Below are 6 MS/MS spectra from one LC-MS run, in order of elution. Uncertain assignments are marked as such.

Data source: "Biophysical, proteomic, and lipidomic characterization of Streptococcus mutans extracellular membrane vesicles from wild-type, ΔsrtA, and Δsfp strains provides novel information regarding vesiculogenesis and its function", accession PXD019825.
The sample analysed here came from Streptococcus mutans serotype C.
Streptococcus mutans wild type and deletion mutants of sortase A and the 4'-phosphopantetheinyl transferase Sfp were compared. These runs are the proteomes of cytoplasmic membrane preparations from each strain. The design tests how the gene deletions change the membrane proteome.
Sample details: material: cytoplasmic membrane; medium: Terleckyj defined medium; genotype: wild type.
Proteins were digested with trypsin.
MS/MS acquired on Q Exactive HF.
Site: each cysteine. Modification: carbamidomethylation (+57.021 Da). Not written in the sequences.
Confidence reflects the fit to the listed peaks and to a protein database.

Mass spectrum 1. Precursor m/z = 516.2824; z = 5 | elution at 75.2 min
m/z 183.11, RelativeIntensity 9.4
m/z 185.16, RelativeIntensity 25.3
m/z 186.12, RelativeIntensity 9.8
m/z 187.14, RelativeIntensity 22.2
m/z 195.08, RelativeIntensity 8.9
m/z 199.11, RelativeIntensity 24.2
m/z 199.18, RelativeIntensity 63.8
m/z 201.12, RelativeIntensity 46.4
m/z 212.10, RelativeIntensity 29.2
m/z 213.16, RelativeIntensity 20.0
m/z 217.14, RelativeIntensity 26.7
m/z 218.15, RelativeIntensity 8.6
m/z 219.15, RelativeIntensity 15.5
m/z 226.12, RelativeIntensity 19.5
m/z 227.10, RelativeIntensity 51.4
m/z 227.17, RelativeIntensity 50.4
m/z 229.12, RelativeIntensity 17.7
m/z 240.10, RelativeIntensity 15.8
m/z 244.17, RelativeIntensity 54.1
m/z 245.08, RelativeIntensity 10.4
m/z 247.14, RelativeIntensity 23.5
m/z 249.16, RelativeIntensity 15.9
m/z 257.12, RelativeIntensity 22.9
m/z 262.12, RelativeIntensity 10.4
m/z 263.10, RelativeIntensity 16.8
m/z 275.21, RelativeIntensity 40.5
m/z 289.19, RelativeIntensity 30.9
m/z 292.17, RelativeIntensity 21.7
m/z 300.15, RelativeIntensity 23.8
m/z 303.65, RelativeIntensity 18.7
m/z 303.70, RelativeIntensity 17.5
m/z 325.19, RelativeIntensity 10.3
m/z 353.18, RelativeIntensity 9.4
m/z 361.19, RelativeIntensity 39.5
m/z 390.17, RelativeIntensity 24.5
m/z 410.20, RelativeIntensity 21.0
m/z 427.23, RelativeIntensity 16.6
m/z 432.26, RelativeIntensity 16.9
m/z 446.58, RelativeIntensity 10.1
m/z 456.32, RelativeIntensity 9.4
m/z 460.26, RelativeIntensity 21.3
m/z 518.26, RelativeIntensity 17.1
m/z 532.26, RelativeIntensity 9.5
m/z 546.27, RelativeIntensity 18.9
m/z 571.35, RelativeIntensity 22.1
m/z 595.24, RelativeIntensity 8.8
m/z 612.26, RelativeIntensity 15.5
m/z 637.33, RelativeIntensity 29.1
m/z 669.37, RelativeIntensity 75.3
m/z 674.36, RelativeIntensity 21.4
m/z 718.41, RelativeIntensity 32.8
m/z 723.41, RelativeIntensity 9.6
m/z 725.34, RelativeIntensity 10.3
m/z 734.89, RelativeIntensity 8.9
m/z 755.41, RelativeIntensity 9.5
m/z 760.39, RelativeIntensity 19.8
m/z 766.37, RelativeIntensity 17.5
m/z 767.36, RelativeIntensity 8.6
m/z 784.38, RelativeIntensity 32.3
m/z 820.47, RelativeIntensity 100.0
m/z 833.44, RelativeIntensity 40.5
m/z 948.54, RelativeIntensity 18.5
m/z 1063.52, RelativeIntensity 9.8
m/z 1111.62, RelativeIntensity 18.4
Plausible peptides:
  QQLGLDEVLLMPEYKPPHVDKK (good, 90%)
Elemental formula: C117H189N29O34S
Backbone bonds with an ion: 9 of 21
Peak labels: y7 at 820.47, y11++ at 669.37, y2 at 275.21, b7 at 784.38, b6-H2O at 637.33, PEY internal at 390.17, b2 at 257.12, PPHVDK internal at 674.36, b4-NH3 at 410.20, PPHVD internal at 546.27, y9 at 1111.62, b7-H2O at 766.37, PEYK internal at 518.26, b4 at 427.23, b2-NH3 at 240.10, y11+++ at 446.58, y6 at 723.41, b3-NH3 at 353.18, y12++ at 734.89, b7-NH3 at 767.36

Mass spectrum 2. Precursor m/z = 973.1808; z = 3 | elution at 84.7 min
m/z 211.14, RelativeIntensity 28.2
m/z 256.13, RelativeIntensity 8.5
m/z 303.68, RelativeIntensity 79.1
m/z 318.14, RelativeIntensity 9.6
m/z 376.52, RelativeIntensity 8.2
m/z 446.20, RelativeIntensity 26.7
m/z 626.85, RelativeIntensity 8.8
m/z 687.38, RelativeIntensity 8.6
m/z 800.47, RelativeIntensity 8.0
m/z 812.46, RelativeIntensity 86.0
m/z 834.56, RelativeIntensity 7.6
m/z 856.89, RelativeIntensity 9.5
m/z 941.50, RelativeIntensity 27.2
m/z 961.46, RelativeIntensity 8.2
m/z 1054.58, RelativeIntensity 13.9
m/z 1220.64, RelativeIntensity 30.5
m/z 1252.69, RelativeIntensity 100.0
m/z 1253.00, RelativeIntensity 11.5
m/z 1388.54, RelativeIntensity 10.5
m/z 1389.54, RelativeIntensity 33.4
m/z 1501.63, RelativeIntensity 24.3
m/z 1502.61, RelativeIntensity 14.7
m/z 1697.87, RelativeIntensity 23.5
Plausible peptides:
  VSSFNETTIKIPGYQPTIEPNNLQVK (tentative, 60%)
Peak labels: y11 at 1252.69, y7 at 812.46, b11 at 1220.64, IP internal at 211.14, y8 at 941.50, PGYQ internal at 446.20, y15 at 1697.87, y9 at 1054.58, PGY internal at 318.14, y11++ at 626.85, b3-H2O at 256.13, b9-H2O at 961.46

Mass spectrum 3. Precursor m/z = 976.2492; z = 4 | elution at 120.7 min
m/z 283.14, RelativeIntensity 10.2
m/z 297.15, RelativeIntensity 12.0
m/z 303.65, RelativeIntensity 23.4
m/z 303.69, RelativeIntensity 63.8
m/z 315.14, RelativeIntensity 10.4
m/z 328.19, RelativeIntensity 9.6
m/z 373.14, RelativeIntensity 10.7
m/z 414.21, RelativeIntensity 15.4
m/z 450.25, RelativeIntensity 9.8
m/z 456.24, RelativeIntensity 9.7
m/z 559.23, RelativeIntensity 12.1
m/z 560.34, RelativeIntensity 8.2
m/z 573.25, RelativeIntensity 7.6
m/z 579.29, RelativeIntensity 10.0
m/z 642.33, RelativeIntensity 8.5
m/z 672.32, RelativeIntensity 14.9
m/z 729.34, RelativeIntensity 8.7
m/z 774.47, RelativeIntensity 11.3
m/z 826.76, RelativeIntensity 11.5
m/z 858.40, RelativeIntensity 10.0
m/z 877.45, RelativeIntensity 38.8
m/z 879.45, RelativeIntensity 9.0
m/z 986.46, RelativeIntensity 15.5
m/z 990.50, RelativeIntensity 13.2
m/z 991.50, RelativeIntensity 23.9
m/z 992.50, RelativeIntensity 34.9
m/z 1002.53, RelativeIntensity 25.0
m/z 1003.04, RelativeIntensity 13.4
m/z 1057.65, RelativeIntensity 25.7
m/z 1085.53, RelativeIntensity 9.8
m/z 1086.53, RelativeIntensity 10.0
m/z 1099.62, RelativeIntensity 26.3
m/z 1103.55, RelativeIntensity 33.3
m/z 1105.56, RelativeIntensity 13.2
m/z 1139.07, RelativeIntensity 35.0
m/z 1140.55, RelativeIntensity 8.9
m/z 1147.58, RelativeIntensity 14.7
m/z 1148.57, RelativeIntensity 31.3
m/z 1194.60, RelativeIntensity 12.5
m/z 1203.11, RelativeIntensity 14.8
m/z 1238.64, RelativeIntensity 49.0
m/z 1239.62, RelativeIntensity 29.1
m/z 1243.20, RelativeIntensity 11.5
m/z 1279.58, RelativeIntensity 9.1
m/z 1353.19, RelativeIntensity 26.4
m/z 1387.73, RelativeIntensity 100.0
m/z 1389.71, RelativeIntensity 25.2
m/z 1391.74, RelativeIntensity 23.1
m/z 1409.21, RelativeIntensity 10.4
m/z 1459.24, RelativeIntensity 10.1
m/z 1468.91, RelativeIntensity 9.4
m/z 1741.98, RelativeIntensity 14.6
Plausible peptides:
  VSDEQLWQVLDIAQASDFVNQKPGKLDAQVEAFGR (good, 90%)
Elemental formula: C173H269N47O56
Backbone bonds with an ion: 16 of 34
Peak labels: y13 at 1387.73, y23++ at 1238.64, y8 at 877.45, y21++ at 1139.07, y20++ at 1103.55, y18++ at 1002.53, b8 at 986.46, WQV internal at 414.21, b6 at 672.32, y22++ at 1203.11, y10 at 1105.56, y22-NH3++ at 1194.60, b5 at 559.23, DEQ internal at 373.14, WQ internal at 315.14, y26++ at 1409.21, y5 at 579.29, b9 M+1 at 1086.53, b7 at 858.40, y4 at 450.25, b9 at 1085.53, QVLD internal at 456.24, VLD internal at 328.19, y16++ at 879.45

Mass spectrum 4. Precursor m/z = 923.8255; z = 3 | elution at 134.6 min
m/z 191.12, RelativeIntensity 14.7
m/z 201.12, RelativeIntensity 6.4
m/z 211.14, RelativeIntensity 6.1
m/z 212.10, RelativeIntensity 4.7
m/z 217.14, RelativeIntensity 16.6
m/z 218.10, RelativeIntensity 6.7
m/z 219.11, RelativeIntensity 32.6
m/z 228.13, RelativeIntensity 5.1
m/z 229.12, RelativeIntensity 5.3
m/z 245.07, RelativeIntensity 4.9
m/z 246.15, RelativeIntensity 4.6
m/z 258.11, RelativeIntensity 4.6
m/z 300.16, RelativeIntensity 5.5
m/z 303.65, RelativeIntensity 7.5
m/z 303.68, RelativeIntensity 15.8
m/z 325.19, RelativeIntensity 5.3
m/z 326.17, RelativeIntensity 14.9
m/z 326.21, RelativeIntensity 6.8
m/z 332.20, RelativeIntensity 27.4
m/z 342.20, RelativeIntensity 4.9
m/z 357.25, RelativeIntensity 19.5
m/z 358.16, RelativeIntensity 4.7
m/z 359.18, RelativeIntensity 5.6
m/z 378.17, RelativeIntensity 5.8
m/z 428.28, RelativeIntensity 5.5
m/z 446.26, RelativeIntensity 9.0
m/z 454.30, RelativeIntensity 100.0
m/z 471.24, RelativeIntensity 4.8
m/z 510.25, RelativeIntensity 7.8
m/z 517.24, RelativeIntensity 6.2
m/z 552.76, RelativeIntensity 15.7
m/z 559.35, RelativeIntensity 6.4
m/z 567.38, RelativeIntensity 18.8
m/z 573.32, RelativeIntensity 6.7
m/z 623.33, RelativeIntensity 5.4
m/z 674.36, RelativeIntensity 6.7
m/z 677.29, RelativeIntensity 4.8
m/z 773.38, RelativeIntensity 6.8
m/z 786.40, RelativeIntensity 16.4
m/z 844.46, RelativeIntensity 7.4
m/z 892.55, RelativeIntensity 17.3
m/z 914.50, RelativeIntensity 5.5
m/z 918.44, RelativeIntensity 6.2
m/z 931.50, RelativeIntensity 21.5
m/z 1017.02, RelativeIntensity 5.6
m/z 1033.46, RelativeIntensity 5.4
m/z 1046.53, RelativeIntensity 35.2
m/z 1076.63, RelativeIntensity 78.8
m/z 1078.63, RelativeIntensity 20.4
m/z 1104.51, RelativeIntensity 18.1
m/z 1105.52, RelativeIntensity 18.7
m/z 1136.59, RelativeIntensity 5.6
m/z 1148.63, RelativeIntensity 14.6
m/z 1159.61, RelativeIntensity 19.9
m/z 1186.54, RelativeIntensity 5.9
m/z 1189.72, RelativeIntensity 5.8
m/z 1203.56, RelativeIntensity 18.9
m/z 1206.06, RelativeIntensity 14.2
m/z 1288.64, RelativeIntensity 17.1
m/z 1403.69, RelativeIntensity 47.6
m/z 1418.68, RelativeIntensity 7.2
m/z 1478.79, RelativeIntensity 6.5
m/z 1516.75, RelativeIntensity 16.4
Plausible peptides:
  NKGVQM[+15.9949]MLDAVVDYLPSPLDIPPIK (tentative, 50%)
  NKGVQMM[+15.9949]LDAVVDYLPSPLDIPPIK (speculative, 35%)
Peak labels (first sequence): y4 at 454.30, y10 at 1076.63, y3 at 357.25, b11 at 1203.56, y5 at 567.38, b10 M+1 at 1105.52, b10 at 1104.51, y8 at 892.55, b14-CH4SO at 1516.75, b10++ at 552.76, PLD internal at 326.17, b4-H2O++ at 191.12, PSPLD internal at 510.25, b8 at 918.44, b9++ at 517.24, b11-NH3 at 1186.54, y11 at 1189.72, VDY internal at 378.17, LDA internal at 300.16, b9 at 1033.46, LDI internal at 342.20

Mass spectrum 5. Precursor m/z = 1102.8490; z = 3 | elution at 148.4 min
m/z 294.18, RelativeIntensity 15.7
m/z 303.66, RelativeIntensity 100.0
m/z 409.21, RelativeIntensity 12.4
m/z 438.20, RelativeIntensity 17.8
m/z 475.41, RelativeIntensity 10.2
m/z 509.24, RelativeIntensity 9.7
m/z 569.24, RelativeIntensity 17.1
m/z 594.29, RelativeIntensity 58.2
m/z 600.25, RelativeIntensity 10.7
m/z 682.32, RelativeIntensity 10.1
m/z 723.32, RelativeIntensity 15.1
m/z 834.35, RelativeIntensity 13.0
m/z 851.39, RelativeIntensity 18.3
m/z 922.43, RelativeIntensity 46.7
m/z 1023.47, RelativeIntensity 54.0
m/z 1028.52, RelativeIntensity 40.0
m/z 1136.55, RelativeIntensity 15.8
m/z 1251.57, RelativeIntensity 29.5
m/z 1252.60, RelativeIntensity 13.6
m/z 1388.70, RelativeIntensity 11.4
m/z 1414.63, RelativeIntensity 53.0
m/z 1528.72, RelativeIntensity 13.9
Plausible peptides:
  VFGYSYYFIAPDPQMIYDLTAQEGQDFK (good, 90%)
Elemental formula: C156H216N32O46S
Backbone bonds with an ion: 10 of 27
Peak labels: y5 at 594.29, y9 at 1023.47, y12 at 1414.63, y8 at 922.43, y11 at 1251.57, y7 at 851.39, PDPQ internal at 438.20, PDPQM internal at 569.24, y10 at 1136.55, y2 at 294.18, y6 at 723.32, y7-NH3 at 834.35, y3 at 409.21, PDPQMI internal at 682.32

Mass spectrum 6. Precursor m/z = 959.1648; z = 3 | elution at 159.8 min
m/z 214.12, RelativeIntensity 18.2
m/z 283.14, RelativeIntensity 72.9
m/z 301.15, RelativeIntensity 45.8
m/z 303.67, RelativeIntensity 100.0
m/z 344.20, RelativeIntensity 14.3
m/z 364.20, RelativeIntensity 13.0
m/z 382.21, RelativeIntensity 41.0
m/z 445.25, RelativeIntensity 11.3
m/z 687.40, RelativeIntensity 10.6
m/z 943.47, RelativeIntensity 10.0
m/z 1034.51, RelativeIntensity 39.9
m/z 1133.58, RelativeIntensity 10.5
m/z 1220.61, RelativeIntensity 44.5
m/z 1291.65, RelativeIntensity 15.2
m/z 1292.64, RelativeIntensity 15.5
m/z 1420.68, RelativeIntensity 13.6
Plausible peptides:
  VNSVPFVTLNEAAIEASVDTMVDNIVK (good, 90%)
Elemental formula: C126H207N31O43S
Backbone bonds with an ion: 8 of 26
Peak labels: b3-H2O at 283.14, b3 at 301.15, y11 at 1220.61, b4-H2O at 382.21, y9 at 1034.51, b2 at 214.12, y12 at 1291.65, VPF internal at 344.20, y13 at 1420.68, y6 at 687.40, y10 at 1133.58